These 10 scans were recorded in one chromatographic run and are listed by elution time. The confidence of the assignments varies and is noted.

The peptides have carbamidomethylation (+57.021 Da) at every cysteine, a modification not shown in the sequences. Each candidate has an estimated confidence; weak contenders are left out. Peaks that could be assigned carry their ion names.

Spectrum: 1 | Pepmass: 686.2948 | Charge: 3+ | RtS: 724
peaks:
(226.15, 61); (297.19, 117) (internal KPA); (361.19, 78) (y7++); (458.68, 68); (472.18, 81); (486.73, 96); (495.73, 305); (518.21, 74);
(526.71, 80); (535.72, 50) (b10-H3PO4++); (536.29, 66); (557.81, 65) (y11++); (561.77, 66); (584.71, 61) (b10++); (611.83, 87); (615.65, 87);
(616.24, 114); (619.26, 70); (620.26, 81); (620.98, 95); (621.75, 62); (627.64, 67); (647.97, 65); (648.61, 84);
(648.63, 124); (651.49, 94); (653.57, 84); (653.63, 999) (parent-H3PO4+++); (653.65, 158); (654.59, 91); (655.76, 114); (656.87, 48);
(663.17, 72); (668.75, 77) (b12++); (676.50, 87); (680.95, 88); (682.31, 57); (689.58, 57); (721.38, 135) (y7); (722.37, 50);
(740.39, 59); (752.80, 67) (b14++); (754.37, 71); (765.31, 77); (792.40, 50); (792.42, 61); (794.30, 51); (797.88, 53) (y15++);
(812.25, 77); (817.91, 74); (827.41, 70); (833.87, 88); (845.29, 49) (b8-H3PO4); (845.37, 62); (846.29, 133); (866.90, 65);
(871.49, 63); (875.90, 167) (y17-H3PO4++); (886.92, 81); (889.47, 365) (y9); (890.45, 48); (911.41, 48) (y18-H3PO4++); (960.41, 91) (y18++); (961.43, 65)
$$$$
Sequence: HAS[Phospho]SSPES[Phospho]PKPAPAPGSHR
Conf.: very weak
Competing matches: HAS[Phospho]SS[Phospho]PESPKPAPAPGSHR (very weak); HASSS[Phospho]PES[Phospho]PKPAPAPGSHR (very weak); HASS[Phospho]SPES[Phospho]PKPAPAPGSHR (very weak)
Localization is not certain.

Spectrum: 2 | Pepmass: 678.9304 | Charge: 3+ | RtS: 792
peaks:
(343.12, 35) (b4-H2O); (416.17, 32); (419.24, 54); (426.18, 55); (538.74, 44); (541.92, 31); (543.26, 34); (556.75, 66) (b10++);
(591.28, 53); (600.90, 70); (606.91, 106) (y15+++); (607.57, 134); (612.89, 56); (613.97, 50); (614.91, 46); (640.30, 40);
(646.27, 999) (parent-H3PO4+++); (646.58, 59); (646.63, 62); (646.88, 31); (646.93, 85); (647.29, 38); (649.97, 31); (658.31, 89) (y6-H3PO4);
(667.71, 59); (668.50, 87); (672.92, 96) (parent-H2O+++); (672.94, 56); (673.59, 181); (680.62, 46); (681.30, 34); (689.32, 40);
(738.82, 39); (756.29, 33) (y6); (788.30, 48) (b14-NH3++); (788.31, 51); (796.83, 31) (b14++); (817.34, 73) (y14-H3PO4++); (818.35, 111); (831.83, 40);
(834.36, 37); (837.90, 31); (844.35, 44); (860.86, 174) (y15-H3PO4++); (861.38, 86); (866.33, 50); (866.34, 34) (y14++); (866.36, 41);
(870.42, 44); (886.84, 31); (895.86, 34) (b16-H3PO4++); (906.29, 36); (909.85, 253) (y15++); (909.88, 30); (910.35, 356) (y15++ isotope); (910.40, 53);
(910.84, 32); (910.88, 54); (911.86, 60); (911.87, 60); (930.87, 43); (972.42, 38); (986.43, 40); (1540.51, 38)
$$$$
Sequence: SESGTDLREHS[Phospho]PSES[Phospho]EK
Conf.: weak
Competing matches: SESGTDLREHS[Phospho]PS[Phospho]ESEK (weak)
Localization is not certain.
Protein match: Transcriptional repressor NF-X1 (NFX1, Q12986)

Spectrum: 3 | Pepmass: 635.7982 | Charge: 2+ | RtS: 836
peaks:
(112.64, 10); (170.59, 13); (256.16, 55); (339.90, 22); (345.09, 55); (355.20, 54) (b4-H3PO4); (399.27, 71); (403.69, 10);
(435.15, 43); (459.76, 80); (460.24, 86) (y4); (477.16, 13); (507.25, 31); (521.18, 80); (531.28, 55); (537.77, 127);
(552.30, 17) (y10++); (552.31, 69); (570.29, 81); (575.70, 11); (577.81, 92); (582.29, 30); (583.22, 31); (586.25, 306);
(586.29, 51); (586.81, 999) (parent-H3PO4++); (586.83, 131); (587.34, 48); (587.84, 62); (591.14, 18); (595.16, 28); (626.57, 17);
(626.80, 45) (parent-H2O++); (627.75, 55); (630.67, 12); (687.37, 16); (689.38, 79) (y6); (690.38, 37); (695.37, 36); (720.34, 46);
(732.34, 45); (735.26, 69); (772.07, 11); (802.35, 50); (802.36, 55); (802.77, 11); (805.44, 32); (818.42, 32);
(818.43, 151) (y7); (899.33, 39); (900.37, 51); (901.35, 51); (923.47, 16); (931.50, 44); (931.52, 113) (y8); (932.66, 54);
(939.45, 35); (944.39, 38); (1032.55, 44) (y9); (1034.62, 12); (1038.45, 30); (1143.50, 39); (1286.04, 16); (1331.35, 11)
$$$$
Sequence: S[Phospho]ATLETKPESK
Conf.: very strong
Precursor error: -2.8 ppm
Backbone bonds with an ion: 6 of 10
Protein match: Interferon gamma receptor 1 (IFNGR1, P15260)
Order not fixed by the main ion series: T6-K7, P8-K11

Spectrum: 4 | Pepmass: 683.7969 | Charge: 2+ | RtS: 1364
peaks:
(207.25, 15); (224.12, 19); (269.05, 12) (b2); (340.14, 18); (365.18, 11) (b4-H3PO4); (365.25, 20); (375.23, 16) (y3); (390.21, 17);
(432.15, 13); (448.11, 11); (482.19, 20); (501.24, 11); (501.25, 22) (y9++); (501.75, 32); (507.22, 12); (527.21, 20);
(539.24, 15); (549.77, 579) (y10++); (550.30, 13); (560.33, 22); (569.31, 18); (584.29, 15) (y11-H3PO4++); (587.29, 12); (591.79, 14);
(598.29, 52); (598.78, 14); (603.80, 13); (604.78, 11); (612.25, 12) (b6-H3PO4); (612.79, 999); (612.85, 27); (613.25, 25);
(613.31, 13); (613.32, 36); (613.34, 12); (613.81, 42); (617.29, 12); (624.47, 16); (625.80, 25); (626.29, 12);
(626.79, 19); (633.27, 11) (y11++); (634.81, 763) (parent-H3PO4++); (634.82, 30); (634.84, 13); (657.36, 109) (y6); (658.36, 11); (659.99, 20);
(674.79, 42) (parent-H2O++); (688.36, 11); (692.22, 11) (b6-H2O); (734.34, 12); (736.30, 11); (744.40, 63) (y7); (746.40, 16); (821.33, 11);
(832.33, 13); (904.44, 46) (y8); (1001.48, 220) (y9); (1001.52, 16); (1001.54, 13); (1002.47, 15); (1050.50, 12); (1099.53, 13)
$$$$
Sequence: TS[Phospho]PPCSPANLSR
Conf.: very strong
Precursor error: +3.2 ppm
Backbone bonds with an ion: 7 of 11
Protein match: Choline-phosphate cytidylyltransferase A (PCYT1A, P49585)
Order not fixed by the main ion series: P7-N9, L10-R12

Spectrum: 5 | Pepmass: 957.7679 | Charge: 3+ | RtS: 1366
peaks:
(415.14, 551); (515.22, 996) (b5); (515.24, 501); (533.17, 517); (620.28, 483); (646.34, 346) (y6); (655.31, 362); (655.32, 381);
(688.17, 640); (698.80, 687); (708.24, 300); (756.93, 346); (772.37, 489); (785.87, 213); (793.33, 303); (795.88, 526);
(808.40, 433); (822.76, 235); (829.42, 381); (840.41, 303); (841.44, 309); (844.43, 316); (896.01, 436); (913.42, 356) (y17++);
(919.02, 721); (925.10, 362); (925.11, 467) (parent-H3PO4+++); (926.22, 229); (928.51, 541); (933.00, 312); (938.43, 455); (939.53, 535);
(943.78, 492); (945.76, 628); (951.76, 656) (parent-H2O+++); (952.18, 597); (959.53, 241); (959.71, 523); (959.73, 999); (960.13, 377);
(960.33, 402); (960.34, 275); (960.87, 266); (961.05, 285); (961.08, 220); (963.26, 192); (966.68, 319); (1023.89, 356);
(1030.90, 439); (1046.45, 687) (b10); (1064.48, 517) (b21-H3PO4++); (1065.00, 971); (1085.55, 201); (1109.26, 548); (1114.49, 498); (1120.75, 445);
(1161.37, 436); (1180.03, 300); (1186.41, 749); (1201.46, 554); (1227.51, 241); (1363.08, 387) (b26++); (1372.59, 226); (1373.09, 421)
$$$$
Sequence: RGEGDAPFSEPGTTSTQRPSS[Phospho]PETATK
Conf.: very weak
Competing matches: RGEGDAPFSEPGTTSTQRPS[Phospho]SPETATK (very weak); RGEGDAPFSEPGTTS[Phospho]TQRPSSPETATK (very weak)
Localization is not certain.

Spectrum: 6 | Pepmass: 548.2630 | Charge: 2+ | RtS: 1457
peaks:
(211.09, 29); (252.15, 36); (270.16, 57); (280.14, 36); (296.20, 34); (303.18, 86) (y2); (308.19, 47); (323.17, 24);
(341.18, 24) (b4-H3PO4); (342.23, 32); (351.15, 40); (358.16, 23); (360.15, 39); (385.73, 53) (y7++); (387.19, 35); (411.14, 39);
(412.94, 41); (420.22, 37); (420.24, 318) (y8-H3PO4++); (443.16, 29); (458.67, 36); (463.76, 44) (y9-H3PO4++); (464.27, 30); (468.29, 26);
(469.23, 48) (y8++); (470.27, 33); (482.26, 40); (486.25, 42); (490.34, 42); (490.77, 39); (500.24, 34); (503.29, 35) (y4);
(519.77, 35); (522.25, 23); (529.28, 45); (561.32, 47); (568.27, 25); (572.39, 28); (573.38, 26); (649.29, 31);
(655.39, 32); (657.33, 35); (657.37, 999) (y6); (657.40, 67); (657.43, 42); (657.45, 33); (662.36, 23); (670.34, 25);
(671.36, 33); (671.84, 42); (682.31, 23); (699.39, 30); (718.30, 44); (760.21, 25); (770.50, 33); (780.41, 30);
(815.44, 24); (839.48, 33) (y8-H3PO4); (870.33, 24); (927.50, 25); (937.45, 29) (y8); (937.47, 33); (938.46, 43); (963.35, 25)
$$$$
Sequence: ASS[Phospho]LPGSLQR
Conf.: very strong
Precursor error: -0.6 ppm
Backbone bonds with an ion: 5 of 9
Protein match: CLIP-associating protein 2 (CLASP2, O75122)
Order not fixed by the main ion series: A1-S2, P5-G6, S7-L8, Q9-R10

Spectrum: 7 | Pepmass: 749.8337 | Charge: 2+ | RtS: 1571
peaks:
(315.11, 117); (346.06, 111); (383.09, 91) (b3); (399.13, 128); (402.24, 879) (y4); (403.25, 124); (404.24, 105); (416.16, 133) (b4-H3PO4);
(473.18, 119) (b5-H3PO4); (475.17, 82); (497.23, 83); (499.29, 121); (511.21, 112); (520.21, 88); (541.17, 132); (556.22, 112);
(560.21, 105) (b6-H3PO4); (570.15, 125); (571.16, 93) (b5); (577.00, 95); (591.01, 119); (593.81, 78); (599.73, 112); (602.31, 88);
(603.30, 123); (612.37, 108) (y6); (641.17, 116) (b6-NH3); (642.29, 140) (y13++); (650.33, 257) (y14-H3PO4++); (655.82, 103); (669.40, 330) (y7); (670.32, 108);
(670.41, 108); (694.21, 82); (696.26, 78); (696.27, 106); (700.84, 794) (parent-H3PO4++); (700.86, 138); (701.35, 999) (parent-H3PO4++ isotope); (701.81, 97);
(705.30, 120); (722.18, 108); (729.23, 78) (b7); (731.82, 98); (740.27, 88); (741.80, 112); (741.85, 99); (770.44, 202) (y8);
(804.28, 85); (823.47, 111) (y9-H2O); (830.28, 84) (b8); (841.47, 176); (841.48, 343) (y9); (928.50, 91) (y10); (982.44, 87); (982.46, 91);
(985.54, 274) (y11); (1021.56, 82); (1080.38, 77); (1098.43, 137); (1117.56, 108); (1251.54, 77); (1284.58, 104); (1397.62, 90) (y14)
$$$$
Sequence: TNS[Phospho]MGSATGPLPGTK
Conf.: strong
Competing matches: T[Phospho]NSMGSATGPLPGTK (very weak)
Localization is not certain.
Precursor error: -0.4 ppm
Backbone bonds with an ion: 10 of 14
Protein match: Zinc finger protein 609 (ZNF609, O15014)
Order not fixed by the main ion series: P10-L11, P12-K15

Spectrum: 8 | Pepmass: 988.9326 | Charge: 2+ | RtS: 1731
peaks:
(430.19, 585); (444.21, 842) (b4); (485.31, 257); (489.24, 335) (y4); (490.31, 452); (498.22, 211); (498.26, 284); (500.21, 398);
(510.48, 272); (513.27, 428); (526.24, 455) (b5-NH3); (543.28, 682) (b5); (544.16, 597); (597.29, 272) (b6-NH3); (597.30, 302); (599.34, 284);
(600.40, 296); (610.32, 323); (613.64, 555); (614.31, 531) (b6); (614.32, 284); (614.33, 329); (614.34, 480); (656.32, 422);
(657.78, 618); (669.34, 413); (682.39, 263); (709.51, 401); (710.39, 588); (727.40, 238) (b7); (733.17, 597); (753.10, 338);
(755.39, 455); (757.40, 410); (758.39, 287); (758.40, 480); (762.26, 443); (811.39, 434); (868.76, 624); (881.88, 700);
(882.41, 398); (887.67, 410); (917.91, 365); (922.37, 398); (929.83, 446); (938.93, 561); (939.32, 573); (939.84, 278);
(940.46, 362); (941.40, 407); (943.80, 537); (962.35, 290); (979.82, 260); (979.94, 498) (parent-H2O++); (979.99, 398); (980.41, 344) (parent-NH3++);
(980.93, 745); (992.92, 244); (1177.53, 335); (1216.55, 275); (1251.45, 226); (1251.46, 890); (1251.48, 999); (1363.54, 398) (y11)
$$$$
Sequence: SQIDVALSQDSTY[Phospho]QGER
Conf.: weak
Competing matches: SQIDVALSQDS[Phospho]TYQGER (very weak); SQIDVALSQDST[Phospho]YQGER (very weak)
Localization is not certain.
Protein match: Regulator of nonsense transcripts 1 (UPF1, Q92900)

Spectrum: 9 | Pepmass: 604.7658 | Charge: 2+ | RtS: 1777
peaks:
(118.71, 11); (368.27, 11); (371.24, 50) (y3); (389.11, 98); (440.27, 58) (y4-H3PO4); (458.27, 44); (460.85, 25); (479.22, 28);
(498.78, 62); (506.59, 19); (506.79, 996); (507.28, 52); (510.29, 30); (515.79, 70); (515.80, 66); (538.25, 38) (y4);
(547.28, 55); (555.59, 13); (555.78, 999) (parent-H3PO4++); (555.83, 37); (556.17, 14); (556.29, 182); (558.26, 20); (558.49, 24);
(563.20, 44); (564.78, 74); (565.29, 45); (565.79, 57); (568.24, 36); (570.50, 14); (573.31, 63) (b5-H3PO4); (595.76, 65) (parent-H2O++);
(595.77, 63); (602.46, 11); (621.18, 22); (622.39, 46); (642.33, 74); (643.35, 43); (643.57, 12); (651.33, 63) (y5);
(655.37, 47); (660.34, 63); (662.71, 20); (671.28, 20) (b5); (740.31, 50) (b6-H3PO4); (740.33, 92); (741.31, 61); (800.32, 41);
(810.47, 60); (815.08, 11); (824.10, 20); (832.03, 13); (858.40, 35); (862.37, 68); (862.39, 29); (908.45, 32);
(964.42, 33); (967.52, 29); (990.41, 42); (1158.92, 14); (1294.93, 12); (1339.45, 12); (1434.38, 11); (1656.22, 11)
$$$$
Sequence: RS[Phospho]FSIS[Phospho]PVR
Conf.: weak
Competing matches: RSFS[Phospho]IS[Phospho]PVR (very weak)
Localization is not certain.
Protein match: Protein SON (SON, P18583)

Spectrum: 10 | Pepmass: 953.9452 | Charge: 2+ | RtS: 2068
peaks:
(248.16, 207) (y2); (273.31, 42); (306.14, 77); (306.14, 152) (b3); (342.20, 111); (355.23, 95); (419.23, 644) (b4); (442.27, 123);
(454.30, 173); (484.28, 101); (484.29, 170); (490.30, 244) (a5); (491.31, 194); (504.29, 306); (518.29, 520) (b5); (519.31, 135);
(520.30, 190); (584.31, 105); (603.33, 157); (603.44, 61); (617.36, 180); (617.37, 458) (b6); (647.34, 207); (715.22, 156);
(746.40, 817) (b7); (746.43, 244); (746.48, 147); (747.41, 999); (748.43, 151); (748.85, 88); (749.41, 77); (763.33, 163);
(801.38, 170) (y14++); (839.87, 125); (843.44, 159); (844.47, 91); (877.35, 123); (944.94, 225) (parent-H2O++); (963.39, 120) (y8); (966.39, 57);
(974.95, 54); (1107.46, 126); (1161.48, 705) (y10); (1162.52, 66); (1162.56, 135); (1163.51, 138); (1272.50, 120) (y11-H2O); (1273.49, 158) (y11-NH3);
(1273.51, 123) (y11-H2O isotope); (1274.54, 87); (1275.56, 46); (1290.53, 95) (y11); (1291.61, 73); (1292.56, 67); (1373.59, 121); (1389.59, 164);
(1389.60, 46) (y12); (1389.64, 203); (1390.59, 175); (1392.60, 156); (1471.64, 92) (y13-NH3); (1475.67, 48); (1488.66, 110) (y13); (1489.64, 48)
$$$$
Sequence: YAALVVEPTSDGNY[Phospho]VTK
Conf.: strong
Precursor error: -0.1 ppm
Backbone bonds with an ion: 7 of 16
Protein match: DNA polymerase alpha catalytic subunit (POLA1, P09884)
Order not fixed by the main ion series: Y1-A3, P8-T9, S10-V15, T16-K17

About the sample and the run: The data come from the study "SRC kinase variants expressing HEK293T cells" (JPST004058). organism=Homo sapiens. Sample conditions: strain: HEK293T; material: cell lysate; extract: TiO2 phosphopeptide enrichment. The protease used was trypsin.